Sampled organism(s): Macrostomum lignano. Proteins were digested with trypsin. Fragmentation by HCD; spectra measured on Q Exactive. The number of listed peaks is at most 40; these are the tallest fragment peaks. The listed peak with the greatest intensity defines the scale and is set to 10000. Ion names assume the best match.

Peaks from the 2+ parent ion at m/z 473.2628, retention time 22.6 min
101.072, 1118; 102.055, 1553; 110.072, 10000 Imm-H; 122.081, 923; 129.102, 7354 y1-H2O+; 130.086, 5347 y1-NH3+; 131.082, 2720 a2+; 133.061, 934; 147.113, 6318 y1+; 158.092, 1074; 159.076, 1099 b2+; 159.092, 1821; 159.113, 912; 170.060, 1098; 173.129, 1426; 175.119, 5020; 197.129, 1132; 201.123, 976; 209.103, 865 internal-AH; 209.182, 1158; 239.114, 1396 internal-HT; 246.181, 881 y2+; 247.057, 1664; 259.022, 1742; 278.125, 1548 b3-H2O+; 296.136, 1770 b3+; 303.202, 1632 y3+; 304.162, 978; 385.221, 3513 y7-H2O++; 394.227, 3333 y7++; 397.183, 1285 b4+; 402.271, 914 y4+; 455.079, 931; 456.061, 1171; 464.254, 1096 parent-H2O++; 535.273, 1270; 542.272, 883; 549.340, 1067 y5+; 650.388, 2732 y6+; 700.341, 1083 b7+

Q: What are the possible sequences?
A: SAHTFVGVK
Chance of being right: 0.99

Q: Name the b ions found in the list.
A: b2, b3, b4 and b7.